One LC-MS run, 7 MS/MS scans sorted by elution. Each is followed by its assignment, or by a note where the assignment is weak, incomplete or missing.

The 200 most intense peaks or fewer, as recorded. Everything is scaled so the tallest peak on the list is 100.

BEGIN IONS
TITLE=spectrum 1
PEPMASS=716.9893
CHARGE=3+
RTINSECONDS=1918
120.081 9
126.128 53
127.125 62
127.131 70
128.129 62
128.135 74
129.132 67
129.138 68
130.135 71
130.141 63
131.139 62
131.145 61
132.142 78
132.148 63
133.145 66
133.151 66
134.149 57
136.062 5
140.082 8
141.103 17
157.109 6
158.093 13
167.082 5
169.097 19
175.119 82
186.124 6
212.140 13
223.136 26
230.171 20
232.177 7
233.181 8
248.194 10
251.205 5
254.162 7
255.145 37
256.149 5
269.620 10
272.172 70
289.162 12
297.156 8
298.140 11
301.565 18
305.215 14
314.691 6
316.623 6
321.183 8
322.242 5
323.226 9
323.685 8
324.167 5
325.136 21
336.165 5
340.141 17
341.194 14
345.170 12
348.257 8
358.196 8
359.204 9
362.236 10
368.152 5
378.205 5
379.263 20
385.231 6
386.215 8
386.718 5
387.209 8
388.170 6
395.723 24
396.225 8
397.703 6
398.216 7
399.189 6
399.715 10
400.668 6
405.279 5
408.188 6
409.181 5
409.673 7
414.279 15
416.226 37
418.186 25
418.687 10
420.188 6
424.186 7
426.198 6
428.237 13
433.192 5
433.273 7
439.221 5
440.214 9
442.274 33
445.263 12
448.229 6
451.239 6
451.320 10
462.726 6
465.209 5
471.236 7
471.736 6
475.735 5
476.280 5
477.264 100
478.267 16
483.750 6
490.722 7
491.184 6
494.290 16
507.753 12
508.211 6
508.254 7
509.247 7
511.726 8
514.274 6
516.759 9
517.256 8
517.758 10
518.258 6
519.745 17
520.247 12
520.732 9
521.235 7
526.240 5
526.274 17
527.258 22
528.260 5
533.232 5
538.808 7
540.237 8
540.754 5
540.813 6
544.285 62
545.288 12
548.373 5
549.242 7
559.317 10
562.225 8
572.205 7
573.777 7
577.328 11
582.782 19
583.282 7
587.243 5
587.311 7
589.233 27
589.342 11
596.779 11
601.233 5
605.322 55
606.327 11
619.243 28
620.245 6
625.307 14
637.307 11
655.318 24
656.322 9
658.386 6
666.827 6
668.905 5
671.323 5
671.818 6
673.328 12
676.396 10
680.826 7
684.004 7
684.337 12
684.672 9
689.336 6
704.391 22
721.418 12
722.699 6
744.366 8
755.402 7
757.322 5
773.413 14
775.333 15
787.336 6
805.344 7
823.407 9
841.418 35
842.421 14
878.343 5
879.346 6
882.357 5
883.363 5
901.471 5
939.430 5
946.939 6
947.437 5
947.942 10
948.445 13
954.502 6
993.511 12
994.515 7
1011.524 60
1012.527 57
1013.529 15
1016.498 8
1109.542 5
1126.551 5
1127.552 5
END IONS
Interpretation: (tmtpro)-HFGS(ph)TESITDEDGGRR via the M+1 peak (uncertain, 60%)
Fragment matches: 175.12 [y1] | 445.26 [y4] | 223.14 [y4++] | 689.34 [y6] | 345.17 [y6++] | 442.27 [b1] | 589.34 [b2] | 323.69 [b3++] | 157.11 [y1-H2O] | 158.09 [y1-NH3] | 428.24 [y4-NH3] | 671.32 [y6-H2O] | 336.17 [y6-H2O++] | 787.34 [y7-NH3] | 358.20 [b4-H3PO4++] | 516.76 [b7-H3PO4++] | 414.28 [a1] | 684.00 [p-H3PO4+++] | 120.08 [imm(F)] | 305.22 [whole tag] | 126.13 [reporter] | 127.13 [reporter] | 127.13 [reporter] | 128.13 [reporter] | 128.14 [reporter] | 129.13 [reporter] | 129.14 [reporter] | 130.14 [reporter] | 130.14 [reporter] | 131.14 [reporter] | 131.15 [reporter] | 132.14 [reporter] | 132.15 [reporter] | 133.15 [reporter] | 133.15 [reporter] | 134.15 [reporter] | 517.26 [b7-H3PO4++ iso1] | 517.76 [b7-H3PO4++ iso2] | 518.26 [b7-H3PO4++ iso3] | 684.34 [p-H3PO4+++ iso1] | 684.67 [p-H3PO4+++ iso2]

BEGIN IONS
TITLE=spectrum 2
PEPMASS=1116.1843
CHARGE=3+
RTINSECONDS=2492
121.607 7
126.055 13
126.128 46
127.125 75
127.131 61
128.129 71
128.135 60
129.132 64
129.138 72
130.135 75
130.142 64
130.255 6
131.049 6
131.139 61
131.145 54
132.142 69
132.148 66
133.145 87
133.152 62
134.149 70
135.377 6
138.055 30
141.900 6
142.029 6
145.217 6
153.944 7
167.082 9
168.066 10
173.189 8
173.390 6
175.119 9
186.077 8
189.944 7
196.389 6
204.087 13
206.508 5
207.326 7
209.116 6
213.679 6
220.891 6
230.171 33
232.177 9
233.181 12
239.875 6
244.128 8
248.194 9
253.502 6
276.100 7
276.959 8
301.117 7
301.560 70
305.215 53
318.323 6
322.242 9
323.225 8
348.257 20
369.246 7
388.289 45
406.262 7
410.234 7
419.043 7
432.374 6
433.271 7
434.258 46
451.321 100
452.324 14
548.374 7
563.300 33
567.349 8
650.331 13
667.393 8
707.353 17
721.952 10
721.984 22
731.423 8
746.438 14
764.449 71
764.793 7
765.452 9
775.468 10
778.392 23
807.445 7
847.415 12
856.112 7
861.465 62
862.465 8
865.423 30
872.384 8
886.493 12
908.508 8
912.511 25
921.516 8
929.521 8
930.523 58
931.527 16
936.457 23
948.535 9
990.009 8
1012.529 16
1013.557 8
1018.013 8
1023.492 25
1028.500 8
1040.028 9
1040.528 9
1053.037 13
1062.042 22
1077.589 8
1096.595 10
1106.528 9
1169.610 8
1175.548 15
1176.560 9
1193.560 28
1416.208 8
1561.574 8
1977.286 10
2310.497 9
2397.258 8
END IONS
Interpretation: (tmtpro)-EESGASASTS(ph)PSEK(tmtpro)TT(ph)PS(ph)PTDK(tmtpro) (outside chance, 35%) / (tmtpro)-EESGASASTSPS(ph)EK(tmtpro)TT(ph)PS(ph)PTDK(tmtpro) (outside chance, 15%) / (tmtpro)-EESGASASTSPSEK(tmtpro)T(ph)T(ph)PS(ph)PTDK(tmtpro) (outside chance, 10%) / (tmtpro)-EESGASASTS(ph)PS(ph)EK(tmtpro)TTPS(ph)PTDK(tmtpro) (outside chance, 10%)
Fragment matches (top candidate): 451.32 [y1] | 667.39 [y3] | 764.45 [y4] | 1028.50 [y6] | 434.26 [b1] | 563.30 [b2] | 650.33 [b3] | 707.35 [b4] | 778.39 [b5] | 865.42 [b6] | 936.46 [b7] | 1023.49 [b8] | 746.44 [y4-H2O] | 930.52 [y6-H3PO4] | 847.42 [b6-H2O] | 1106.53 [b9-H2O] | 1193.56 [b10-H3PO4] | 406.26 [a1] | 305.22 [whole tag] | 126.13 [reporter] | 127.13 [reporter] | 127.13 [reporter] | 128.13 [reporter] | 128.14 [reporter] | 129.13 [reporter] | 129.14 [reporter] | 130.14 [reporter] | 130.14 [reporter] | 131.14 [reporter] | 131.15 [reporter] | 132.14 [reporter] | 132.15 [reporter] | 133.15 [reporter] | 133.15 [reporter] | 134.15 [reporter] | 452.32 [y1 iso1] | 765.45 [y4 iso1] | 931.53 [y6-H3PO4 iso1]

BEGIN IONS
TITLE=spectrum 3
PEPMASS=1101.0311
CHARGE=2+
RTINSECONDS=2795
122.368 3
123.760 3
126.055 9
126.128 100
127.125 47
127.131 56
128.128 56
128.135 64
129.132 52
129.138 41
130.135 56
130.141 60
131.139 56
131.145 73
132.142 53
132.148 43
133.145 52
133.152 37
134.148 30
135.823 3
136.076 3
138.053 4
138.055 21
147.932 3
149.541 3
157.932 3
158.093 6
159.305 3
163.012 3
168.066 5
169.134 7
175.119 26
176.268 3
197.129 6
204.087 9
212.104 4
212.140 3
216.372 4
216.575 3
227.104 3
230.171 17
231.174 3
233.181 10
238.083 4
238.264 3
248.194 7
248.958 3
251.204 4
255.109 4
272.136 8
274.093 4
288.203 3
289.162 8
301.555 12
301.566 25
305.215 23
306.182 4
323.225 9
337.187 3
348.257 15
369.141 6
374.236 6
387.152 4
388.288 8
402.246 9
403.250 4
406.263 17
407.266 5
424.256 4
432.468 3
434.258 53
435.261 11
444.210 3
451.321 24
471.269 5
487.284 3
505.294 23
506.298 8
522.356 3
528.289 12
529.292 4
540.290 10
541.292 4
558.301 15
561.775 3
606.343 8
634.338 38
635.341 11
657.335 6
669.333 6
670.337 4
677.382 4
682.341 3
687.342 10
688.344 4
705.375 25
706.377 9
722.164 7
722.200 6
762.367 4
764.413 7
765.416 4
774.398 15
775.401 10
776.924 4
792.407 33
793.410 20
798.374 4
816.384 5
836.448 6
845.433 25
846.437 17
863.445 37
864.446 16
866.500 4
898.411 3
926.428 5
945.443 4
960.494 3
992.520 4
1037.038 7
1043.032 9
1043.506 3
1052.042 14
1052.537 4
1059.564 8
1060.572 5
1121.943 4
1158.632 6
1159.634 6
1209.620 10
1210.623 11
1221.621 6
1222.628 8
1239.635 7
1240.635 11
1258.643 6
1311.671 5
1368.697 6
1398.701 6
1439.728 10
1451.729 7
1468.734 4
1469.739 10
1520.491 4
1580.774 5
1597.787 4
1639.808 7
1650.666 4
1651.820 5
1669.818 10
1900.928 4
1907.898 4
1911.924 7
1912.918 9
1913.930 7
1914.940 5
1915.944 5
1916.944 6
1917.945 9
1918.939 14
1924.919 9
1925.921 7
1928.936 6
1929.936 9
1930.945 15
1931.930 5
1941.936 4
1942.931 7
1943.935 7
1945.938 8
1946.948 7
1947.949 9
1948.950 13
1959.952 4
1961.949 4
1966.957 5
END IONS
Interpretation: (tmtpro)-EAEASAPVVQEESS(ph)INR via the M+1 peak (probable, 90%) / (tmtpro)-EAEASAPVVQEES(ph)SINR via the M+1 peak (outside chance, 5%)
Protein: PHD finger protein 24 (Phf24, Q80TL4)
Fragment matches (top candidate): 175.12 [y1] | 289.16 [y2] | 402.25 [y3] | 434.26 [b1] | 505.29 [b2] | 634.34 [b3] | 705.38 [b4] | 792.41 [b5] | 863.45 [b6] | 960.49 [b7] | 1059.56 [b8] | 1158.63 [b9] | 158.09 [y1-NH3] | 272.14 [y2-NH3] | 471.27 [y4-H3PO4] | 558.30 [y5-H3PO4] | 687.34 [y6-H3PO4] | 816.38 [y7-H3PO4] | 1043.51 [y9-H3PO4] | 1239.64 [y11-H3PO4] | 1468.73 [y14-H3PO4] | 1597.79 [y15-H3PO4] | 487.28 [b2-H2O] | 774.40 [b5-H2O] | 845.43 [b6-H2O] | 1398.70 [b11-NH3] | 406.26 [a1] | 606.34 [a3] | 677.38 [a4] | 764.41 [a5] | 169.13 [internal-PV-CO] | 197.13 [internal-PV] | 369.14 [internal-QEE-H2O] | 387.15 [internal-QEE] | 424.26 [internal-PVVQ] | 682.34 [internal-PVVQEE] | 305.22 [whole tag] | 126.13 [reporter] | 127.13 [reporter] | 127.13 [reporter] | 128.13 [reporter] | 128.14 [reporter] | 129.13 [reporter] | 129.14 [reporter] | 130.14 [reporter] | 130.14 [reporter] | 131.14 [reporter] | 131.15 [reporter] | 132.14 [reporter] | 132.15 [reporter] | 133.15 [reporter] | 133.15 [reporter] | 134.15 [reporter] | 403.25 [y3 iso1] | 407.27 [a1 iso1] | 435.26 [b1 iso1] | 506.30 [b2 iso1] | 635.34 [b3 iso1] | 688.34 [y6-H3PO4 iso1] | 706.38 [b4 iso1] | 765.42 [a5 iso1] | 775.40 [b5-H2O iso1] | 793.41 [b5 iso1] | 846.44 [b6-H2O iso1] | 864.45 [b6 iso1] | 1060.57 [b8 iso1] | 1159.63 [b9 iso1] | 1240.64 [y11-H3PO4 iso1] | 1469.74 [y14-H3PO4 iso1]

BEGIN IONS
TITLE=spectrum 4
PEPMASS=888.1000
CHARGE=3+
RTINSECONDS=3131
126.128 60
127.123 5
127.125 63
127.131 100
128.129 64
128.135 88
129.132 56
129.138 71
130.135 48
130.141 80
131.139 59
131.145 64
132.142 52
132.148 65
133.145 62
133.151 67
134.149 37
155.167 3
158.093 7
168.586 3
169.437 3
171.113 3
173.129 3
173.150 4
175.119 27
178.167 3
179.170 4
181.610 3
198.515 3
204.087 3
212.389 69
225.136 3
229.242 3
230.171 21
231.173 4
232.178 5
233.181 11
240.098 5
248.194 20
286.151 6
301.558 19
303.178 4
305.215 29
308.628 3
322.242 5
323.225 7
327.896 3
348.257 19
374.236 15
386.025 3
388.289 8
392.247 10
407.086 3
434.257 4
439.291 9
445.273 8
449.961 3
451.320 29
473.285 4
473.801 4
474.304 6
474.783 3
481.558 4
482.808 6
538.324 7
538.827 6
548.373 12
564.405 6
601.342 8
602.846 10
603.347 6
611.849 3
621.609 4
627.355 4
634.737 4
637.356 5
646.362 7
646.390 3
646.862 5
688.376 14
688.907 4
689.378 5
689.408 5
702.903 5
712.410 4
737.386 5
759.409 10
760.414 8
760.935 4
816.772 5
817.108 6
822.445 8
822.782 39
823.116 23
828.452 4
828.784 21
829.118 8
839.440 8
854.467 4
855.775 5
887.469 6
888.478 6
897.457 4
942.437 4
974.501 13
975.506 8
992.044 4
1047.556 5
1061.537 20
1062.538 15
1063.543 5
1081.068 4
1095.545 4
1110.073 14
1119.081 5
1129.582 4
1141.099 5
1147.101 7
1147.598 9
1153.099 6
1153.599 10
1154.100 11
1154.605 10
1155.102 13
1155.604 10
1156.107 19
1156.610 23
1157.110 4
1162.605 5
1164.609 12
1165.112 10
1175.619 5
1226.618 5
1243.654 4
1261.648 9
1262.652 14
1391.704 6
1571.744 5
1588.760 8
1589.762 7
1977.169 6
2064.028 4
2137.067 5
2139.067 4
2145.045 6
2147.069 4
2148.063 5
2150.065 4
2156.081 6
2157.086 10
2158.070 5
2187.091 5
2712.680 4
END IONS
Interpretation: (tmtpro)-S(ph)AK(tmtpro)SEES(ph)LSSQASGAGLQR via the M+1 peak (probable, 90%)
Protein: Rho GTPase-activating protein 33 (Arhgap33, Q80YF9)
Fragment matches: 175.12 [y1] | 303.18 [y2] | 473.29 [y4] | 601.34 [y6] | 688.38 [y7] | 759.41 [y8] | 974.50 [y10] | 1061.54 [y11] | 1095.55 [y18++] | 158.09 [y1-NH3] | 286.15 [y2-NH3] | 1243.65 [y13-H3PO4] | 1588.76 [y16-H3PO4] | 445.27 [b2-H3PO4] | 439.29 [b3-H3PO4++] | 482.81 [b4-H3PO4++] | 611.85 [b6-H3PO4++] | 305.22 [whole tag] | 126.13 [reporter] | 127.12 [reporter] | 127.13 [reporter] | 127.13 [reporter] | 128.13 [reporter] | 128.14 [reporter] | 129.13 [reporter] | 129.14 [reporter] | 130.14 [reporter] | 130.14 [reporter] | 131.14 [reporter] | 131.15 [reporter] | 132.14 [reporter] | 132.15 [reporter] | 133.15 [reporter] | 133.15 [reporter] | 134.15 [reporter] | 689.38 [y7 iso1] | 760.41 [y8 iso1] | 975.51 [y10 iso1] | 1062.54 [y11 iso1] | 1063.54 [y11 iso2] | 1589.76 [y16-H3PO4 iso1]

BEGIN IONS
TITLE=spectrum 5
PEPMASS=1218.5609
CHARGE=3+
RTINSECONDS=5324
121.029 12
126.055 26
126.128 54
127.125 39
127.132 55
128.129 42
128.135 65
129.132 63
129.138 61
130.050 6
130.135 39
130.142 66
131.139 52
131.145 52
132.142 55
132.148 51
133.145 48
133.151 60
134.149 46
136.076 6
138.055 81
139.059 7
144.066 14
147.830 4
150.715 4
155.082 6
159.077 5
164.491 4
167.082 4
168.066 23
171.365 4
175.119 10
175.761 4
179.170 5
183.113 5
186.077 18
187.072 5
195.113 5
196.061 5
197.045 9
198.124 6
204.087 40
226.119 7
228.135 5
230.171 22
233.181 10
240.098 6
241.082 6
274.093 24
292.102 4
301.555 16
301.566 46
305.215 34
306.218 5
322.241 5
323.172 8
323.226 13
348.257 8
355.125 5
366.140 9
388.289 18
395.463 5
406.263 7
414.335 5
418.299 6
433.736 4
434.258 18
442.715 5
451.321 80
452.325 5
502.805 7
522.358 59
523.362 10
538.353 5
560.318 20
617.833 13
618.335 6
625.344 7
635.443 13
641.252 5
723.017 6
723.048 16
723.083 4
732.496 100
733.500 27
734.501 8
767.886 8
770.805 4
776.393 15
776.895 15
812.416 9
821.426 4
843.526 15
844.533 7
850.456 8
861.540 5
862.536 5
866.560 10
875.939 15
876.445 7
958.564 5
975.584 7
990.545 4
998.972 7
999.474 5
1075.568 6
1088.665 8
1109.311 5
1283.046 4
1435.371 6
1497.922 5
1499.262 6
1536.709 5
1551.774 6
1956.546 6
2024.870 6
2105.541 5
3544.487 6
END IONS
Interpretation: (tmtpro)-EK(tmtpro)S(ph)S(ph)DDTTDAQMDEQ(deam)DLNEPLAK(tmtpro) (outside chance, 20%) / (tmtpro)-EK(tmtpro)S(ph)S(ph)DDTTDAQ(deam)MDEQDLNEPLAK(tmtpro) (outside chance, 15%) / (tmtpro)-EK(tmtpro)S(ph)S(ph)DDTTDAQMDEQDLNEPLAK(tmtpro) via the M+1 peak (outside chance, 15%) / (tmtpro)-EK(tmtpro)SS(ph)DDT(ph)TDAQMDEQDLNEPLAK(tmtpro) via the M+1 peak (outside chance, 10%)
Fragment matches (top candidate): 451.32 [y1] | 522.36 [y2] | 635.44 [y3] | 732.50 [y4] | 861.54 [y5] | 975.58 [y6] | 1088.67 [y7] | 434.26 [b1] | 866.56 [b2] | 843.53 [y5-H2O] | 958.56 [y6-NH3] | 406.26 [a1] | 305.22 [whole tag] | 126.13 [reporter] | 127.13 [reporter] | 127.13 [reporter] | 128.13 [reporter] | 128.14 [reporter] | 129.13 [reporter] | 129.14 [reporter] | 130.14 [reporter] | 130.14 [reporter] | 131.14 [reporter] | 131.15 [reporter] | 132.14 [reporter] | 132.15 [reporter] | 133.15 [reporter] | 133.15 [reporter] | 134.15 [reporter] | 306.22 [whole tag iso1] | 452.33 [y1 iso1] | 523.36 [y2 iso1] | 733.50 [y4 iso1] | 734.50 [y4 iso2] | 844.53 [y5-H2O iso1] | 862.54 [y5 iso1]

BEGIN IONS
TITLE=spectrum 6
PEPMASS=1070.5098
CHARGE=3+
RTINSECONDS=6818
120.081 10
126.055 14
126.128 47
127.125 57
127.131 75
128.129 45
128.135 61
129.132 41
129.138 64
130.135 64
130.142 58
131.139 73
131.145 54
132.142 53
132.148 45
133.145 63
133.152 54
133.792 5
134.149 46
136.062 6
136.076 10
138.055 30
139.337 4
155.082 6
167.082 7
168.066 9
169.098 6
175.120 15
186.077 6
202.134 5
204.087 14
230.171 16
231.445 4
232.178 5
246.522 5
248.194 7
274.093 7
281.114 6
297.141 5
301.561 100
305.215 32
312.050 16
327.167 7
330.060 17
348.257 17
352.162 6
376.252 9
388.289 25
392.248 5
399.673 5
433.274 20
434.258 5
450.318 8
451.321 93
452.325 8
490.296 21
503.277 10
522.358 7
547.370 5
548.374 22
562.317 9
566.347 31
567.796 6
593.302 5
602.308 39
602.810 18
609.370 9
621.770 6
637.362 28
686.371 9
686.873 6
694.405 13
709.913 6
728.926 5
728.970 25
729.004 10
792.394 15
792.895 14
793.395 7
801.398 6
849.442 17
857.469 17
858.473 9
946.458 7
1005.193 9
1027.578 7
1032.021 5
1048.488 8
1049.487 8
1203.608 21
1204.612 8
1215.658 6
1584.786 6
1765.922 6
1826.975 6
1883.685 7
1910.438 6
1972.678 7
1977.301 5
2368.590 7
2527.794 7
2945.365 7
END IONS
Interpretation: (tmtpro)-QGFPDRES(ph)PVSDLT(ph)STGLYQDK(tmtpro) via the M+1 peak (favoured, 75%) / (tmtpro)-QGFPDRES(ph)PVS(ph)DLTSTGLYQDK(tmtpro) via the M+1 peak (outside chance, 10%) / (tmtpro)-QGFPDRES(ph)PVSDLTS(ph)TGLYQDK(tmtpro) via the M+1 peak (outside chance, 5%)
Protein: Microtubule-associated protein 1B (Map1b, P14873)
Fragment matches (top candidate): 451.32 [y1] | 566.35 [y2] | 694.41 [y3] | 857.47 [y4] | 1027.58 [y6] | 1215.66 [y8] | 433.27 [b1] | 490.30 [b2] | 637.36 [b3] | 849.44 [b5] | 503.28 [b6++] | 567.80 [b7++] | 1203.61 [b8-H3PO4] | 602.31 [b8-H3PO4++] | 801.40 [b12-H3PO4++] | 609.37 [a3] | 120.08 [imm(F)] | 136.08 [imm(Y)] | 305.22 [whole tag] | 126.13 [reporter] | 127.13 [reporter] | 127.13 [reporter] | 128.13 [reporter] | 128.14 [reporter] | 129.13 [reporter] | 129.14 [reporter] | 130.14 [reporter] | 130.14 [reporter] | 131.14 [reporter] | 131.15 [reporter] | 132.14 [reporter] | 132.15 [reporter] | 133.15 [reporter] | 133.15 [reporter] | 134.15 [reporter] | 452.33 [y1 iso1] | 602.81 [b8-H3PO4++ iso1] | 858.47 [y4 iso1] | 1204.61 [b8-H3PO4 iso1]

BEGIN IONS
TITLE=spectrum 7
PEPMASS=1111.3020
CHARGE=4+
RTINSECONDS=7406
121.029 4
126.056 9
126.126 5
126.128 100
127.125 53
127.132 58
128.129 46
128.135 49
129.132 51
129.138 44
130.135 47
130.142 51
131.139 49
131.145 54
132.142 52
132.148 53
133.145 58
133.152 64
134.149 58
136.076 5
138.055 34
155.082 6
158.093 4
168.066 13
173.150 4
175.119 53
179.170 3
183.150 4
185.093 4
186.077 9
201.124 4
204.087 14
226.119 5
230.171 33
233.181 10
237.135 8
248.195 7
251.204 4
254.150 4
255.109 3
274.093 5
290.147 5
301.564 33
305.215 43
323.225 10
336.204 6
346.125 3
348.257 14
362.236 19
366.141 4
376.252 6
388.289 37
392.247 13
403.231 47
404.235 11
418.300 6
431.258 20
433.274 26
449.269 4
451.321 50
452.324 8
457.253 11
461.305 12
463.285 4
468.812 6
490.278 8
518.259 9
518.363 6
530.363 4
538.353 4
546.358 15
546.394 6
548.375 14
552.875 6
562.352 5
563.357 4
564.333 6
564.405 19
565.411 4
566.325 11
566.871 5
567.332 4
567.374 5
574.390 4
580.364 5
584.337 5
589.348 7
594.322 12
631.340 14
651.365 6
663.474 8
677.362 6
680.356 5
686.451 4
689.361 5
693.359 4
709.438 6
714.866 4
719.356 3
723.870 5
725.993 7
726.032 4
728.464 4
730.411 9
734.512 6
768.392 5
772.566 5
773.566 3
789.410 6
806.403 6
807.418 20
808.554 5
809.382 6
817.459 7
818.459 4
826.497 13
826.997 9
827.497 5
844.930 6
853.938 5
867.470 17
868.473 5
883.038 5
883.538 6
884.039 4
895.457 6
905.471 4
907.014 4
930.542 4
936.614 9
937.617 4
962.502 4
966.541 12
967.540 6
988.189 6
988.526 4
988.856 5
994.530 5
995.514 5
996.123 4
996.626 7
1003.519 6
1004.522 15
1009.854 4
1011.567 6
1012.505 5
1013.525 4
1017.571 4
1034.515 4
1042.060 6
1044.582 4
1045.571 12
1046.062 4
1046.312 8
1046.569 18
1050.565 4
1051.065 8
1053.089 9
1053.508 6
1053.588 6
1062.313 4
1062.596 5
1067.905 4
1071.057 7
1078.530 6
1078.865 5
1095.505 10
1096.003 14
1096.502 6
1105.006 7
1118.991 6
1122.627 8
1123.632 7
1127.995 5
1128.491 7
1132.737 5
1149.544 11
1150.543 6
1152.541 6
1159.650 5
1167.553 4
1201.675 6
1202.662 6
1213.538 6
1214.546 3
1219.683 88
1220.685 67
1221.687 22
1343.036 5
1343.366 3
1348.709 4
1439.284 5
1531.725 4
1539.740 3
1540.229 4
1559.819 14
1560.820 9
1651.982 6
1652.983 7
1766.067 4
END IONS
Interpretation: (tmtpro)-GS(ph)YM(ox)EVEDNRS(ph)QVETEDLILK(tmtpro)PGVVHVIDIDR via the M+2 peak (uncertain, 60%) / (tmtpro)-GS(ph)YM(ox)EVEDNRSQVET(ph)EDLILK(tmtpro)PGVVHVIDIDR via the M+2 peak (outside chance, 35%)
Protein: Aquaporin-4 (Aqp4, P55088)
Fragment matches (top candidate): 175.12 [y1] | 290.15 [y2] | 403.23 [y3] | 518.26 [y4] | 631.34 [y5] | 730.41 [y6] | 867.47 [y7] | 966.54 [y8] | 1122.63 [y10] | 1219.68 [y11] | 1651.98 [y12] | 826.50 [y12++] | 883.04 [y13++] | 996.12 [y15++] | 362.24 [b1] | 158.09 [y1-NH3] | 1201.68 [y11-H2O] | 1202.66 [y11-NH3] | 431.26 [b2-H3PO4] | 594.32 [b3-H3PO4] | 1213.54 [b8-H3PO4] | 254.15 [internal-PGV] | 336.20 [internal-VVH] | 346.13 [internal-TED] | 490.28 [internal-PGVVH] | 589.35 [internal-PGVVHV] | 686.45 [internal-K(tmtpro)PGV] | 772.57 [internal-LILK(tmtpro)] | 136.08 [imm(Y)] | 305.22 [whole tag] | 126.13 [reporter] | 126.13 [reporter] | 127.13 [reporter] | 127.13 [reporter] | 128.13 [reporter] | 128.14 [reporter] | 129.13 [reporter] | 129.14 [reporter] | 130.14 [reporter] | 130.14 [reporter] | 131.14 [reporter] | 131.15 [reporter] | 132.14 [reporter] | 132.15 [reporter] | 133.15 [reporter] | 133.15 [reporter] | 134.15 [reporter] | 404.24 [y3 iso1] | 773.57 [internal-LILK(tmtpro) iso1] | 827.00 [y12++ iso1] | 827.50 [y12++ iso2] | 868.47 [y7 iso1] | 883.54 [y13++ iso1] | 884.04 [y13++ iso2] | 967.54 [y8 iso1] | 996.63 [y15++ iso1] | 1123.63 [y10 iso1] | 1214.55 [b8-H3PO4 iso1] | 1220.69 [y11 iso1] | 1221.69 [y11 iso2] | 1652.98 [y12 iso1]

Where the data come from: This one is from Mus musculus. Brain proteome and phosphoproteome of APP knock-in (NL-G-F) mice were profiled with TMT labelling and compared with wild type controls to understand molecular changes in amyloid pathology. Conditions of this sample: material: brain. The digestion used trypsin. The mass spectrometer used was Q Exactive HF, with HCD as the fragmentation method.